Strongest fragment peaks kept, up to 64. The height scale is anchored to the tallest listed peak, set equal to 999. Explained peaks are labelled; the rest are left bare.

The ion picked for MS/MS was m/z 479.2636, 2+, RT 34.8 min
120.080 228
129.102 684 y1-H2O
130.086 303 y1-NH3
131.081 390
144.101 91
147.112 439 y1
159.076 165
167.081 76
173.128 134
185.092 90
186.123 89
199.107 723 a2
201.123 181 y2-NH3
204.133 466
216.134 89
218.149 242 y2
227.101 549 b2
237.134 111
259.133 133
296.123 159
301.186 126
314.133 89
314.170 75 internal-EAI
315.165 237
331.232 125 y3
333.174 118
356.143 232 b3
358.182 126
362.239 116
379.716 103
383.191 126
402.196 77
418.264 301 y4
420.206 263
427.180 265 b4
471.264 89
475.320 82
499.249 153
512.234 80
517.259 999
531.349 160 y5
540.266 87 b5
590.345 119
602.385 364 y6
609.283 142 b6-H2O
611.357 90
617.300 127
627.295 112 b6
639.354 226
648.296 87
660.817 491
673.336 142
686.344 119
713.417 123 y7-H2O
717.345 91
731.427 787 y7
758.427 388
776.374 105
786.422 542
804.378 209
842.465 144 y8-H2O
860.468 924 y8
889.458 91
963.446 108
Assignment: PEEAISLAK
Est. probability: 0.99
Modifications: none
Chemical formula: C42H72N10O15
Error: -5.4 ppm
Protein: 14-3-3 protein sigma (SFN, P31947)
Position in protein: 187-195
Precursor neutral mass: 956.513 Da

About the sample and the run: The biological material was derived from Homo sapiens. The technique used to fragment the peptides was HCD.